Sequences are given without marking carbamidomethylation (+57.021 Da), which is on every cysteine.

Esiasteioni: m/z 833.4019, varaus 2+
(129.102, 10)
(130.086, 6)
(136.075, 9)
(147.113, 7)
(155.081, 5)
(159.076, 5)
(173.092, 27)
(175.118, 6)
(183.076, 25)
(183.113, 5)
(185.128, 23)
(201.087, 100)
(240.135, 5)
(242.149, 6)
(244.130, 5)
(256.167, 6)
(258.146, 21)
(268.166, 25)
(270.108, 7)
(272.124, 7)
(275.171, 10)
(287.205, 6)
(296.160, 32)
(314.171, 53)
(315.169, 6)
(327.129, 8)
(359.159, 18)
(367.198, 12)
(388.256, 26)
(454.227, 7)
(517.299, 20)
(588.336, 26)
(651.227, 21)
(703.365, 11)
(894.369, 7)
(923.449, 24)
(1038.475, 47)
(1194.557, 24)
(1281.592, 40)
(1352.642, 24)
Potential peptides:
- EAIASGVDGYDAEIQK [99%]
Modifications: none; Formula: C71H112N18O28; Calculated monoisotopic mass: 1664.7893 Da
Annotation:
y1 147.11
y2 275.17
y3 388.26
y4 517.30
y5 588.34
y6 703.37
y8 923.45
y9 1038.48
y11 1194.56
y12 1281.59
y13 1352.64
b2 201.09
b3 314.17
y1-H2O 129.10
y1-NH3 130.09
y2-NH3 258.15
b2-H2O 183.08
b3-H2O 296.16
b4-H2O 367.20
b5-H2O 454.23
a2 173.09
internal AS 159.08
internal AI 185.13
internal IQ 242.15
internal SGV 244.13
internal AIA 256.17
internal GVD 272.12
internal ASGV 315.17
internal SGVD 359.16
immonium Y 136.08

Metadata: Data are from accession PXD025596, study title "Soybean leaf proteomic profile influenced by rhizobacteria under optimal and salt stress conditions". Sample from Glycine max. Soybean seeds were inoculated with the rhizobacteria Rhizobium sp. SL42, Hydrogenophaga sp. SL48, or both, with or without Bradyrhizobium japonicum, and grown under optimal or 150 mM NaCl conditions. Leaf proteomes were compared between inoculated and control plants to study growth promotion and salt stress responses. Enzyme used for proteolysis: trypsin. Tandem mass spectra were obtained on Q Exactive HF.